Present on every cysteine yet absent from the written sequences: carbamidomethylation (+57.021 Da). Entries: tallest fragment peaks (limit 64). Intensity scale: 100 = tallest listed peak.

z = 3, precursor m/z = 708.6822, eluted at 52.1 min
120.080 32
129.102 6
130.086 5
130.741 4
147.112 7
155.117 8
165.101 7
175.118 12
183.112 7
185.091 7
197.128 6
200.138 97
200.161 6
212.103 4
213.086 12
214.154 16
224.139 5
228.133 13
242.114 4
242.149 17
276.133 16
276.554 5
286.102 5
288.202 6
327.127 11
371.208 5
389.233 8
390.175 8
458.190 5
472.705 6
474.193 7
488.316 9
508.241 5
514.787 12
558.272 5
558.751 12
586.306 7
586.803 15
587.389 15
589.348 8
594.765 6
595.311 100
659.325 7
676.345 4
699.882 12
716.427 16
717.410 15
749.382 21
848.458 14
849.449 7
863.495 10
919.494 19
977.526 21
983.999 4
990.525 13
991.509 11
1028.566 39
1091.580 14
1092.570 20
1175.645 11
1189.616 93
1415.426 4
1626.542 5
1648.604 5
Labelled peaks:
| m/z | ion |
|---|---|
| 120.080 | imm. F |
| 749.382 | y6 |
| 919.494 | y8 |
| 276.133 | b2 |
| 1091.580 | y10 |
| 848.458 | y7 |
| 990.525 | y9 |
| 589.348 | y5 |
| 389.233 | y3 |
| 390.175 | b3 |
| 147.112 | y1 |
| 659.325 | b6 |
| 129.102 | y1-H2O |
| 130.086 | y1-NH3 |
| 558.272 | b5 |
Best candidate: FQNPATSESATAAVCSLLEK, probability 99%
Modified residues: only the fixed ones
Precursor error: +2.0 ppm
Bond coverage: 12 of 19
Precursor neutral mass: 2123.025 Da
Order taken from the database: F1-Q2, P4-A5, S7-A10, S16-L17, L18-E19

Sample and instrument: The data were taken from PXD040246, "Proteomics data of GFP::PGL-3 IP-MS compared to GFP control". Origin (species): Caenorhabditis elegans. Sample details: material: embryos; treatment: heat stress (26 °C); extract: GFP-Trap immunoprecipitation. Cleaved with trypsin. Recorded with HCD fragmentation (instrument: Orbitrap Exploris 480).